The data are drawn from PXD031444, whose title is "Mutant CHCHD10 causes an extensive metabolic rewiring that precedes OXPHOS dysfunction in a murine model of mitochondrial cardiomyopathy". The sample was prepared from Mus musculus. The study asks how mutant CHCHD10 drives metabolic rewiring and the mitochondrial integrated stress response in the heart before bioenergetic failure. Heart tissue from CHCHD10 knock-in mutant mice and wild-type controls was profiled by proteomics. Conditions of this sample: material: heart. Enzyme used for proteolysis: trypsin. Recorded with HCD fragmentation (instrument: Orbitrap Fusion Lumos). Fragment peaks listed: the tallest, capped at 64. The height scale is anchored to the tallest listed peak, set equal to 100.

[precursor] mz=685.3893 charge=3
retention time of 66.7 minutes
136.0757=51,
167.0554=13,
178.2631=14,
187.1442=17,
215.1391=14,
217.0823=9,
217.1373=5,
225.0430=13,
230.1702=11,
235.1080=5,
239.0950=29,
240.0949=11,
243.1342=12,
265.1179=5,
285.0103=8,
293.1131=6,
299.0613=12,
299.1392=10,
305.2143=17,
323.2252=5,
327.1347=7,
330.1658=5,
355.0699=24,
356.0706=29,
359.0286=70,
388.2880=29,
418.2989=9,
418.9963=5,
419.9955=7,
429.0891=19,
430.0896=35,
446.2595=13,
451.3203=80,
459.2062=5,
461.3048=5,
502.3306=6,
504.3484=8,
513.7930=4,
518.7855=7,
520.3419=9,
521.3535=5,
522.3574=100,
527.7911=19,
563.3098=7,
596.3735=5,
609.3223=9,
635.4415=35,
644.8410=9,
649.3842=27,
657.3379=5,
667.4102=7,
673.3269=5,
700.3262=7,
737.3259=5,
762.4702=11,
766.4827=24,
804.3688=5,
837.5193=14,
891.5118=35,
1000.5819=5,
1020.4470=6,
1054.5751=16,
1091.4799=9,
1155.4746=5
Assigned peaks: y1 +K[TMTpro] (451.3203); y2 +A (522.3574); y3 +L (635.4415); y4 +M (766.4827); y5 +A (837.5193); y6 +Y (1000.5819); b2 +K[TMTpro]S (520.3419); b3 +E (649.3842); b4 +I (762.4702); b5 +E (891.5118); b5++ (446.2595); b6 +Y (1054.5751); b6++ (527.7911); b7++ +Y (609.3223); b8++ +A (644.8410); y2-H2O (504.3484); b2-H2O (502.3306); b6-H2O++ (518.7855); EI-CO internal (215.1391); SE internal (217.0823); YA internal (235.1080); EI internal (243.1342); EY-CO internal (265.1179); EY internal (293.1131); YY-CO internal (299.1392); YY internal (327.1347); SEI internal (330.1658); SEIE internal (459.2062); Y immonium (136.0757); cleaved tag (305.2143)
Best match: K[TMTpro]SEIEYYAMLAK[TMTpro], probability 85%; alternatively [TMTpro]-KSEIEYYAMLAK[TMTpro], probability 10%
Positional isomers that this scan does not fully resolve.
Calculated monoisotopic mass: 2053.1415 Da | Error: +2.2 ppm | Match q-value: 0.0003 | Measured neutral mass: 2053.146 Da | Order not shown by the fragments: K1-S2